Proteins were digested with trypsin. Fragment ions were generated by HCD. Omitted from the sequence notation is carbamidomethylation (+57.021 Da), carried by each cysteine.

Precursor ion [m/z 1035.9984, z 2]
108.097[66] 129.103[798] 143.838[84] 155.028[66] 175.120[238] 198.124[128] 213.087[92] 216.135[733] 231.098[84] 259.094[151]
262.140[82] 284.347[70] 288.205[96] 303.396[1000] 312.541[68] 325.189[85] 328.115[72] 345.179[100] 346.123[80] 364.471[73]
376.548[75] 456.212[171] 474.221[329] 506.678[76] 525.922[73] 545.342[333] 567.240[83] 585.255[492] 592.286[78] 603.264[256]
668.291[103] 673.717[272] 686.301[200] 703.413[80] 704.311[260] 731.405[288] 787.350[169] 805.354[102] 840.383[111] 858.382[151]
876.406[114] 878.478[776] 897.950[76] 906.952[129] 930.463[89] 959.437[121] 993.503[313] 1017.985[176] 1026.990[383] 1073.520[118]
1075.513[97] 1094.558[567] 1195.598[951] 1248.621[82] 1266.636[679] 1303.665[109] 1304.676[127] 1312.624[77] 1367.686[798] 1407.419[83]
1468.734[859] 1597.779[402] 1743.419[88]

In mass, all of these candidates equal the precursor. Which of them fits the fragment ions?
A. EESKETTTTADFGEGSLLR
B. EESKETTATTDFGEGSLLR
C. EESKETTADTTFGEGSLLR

B, that is, EESKETTATTDFGEGSLLR. Number of matched b and y ions: 17 for A, 20 for B and 18 for C.

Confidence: 99%
Identified fragments:
y11+: 1195.598
y14+: 1468.734
y13+: 1367.686
y8+: 878.478
SK internal: 216.135
y12+: 1266.636
y10+: 1094.558
b5-H2O+: 585.255
y15+: 1597.779
prec-H2O++: 1026.990
y5+: 545.342
b4+: 474.221
y9+: 993.503
y7+: 731.405
b6+: 704.311
b5+: 603.264
y1+: 175.120
b6-H2O+: 686.301
b4-H2O+: 456.212
b7-H2O+: 787.350
b2+: 259.094
b8-H2O+: 858.382
y17++: 906.952
SK-H2O internal: 198.124
b9-H2O+: 959.437
b8+: 876.406
b7+: 805.354
ESK internal: 345.179
y2+: 288.205
a2+: 231.098
y12-H2O+: 1248.621
b3+: 346.123
y17-H2O++: 897.950
b3-H2O+: 328.115